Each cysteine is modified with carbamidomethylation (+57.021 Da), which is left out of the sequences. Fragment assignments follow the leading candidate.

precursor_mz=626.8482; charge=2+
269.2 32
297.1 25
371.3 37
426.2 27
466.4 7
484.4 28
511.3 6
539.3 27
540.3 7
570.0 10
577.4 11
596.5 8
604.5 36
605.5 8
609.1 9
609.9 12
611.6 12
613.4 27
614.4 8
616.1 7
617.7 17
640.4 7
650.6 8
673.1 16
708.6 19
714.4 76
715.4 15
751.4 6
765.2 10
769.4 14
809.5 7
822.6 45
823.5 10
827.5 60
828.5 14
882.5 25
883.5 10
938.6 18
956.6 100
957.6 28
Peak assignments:
371.3: y3
484.4: y4
613.4: y5
714.4: y6
827.5: y7
956.6: y8
570.0: y10(2+)
297.1: b3
426.2: b4
539.3: b5
640.4: b6
769.4: b7
882.5: b8
466.4: y4-18
809.5: y7-18
938.6: y8-18
751.4: b7-18
269.2: a3
511.3: a5
617.7: parent-18(2+)
540.3: b5 M+1
614.4: y5 M+1
715.4: y6 M+1
828.5: y7 M+1
883.5: b8 M+1
957.6: y8 M+1
Sequence: NT(-h2o)VEITELPVR
Reliability: 0.80
Next best: NTVE(-h2o)ITELPVR (confidence 0.05)
Species: Homo sapiens; Observed mass: 1251.682 Da

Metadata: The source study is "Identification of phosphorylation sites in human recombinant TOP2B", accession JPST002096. In terms of species, the sample is from Homo sapiens. Sample details: strain: HEK293 (protein source); material: recombinant deubiquitinated TOP2B protein, gel band; treatment: ERK2 kinase; method: nano C18 LC-MS/MS, LTQ-Orbitrap Velos Pro, CID top-10. The enzyme used for digestion was trypsin. Tandem mass spectra were obtained by CID. Fragment masses are of low resolution, good to about 0.5 m/z.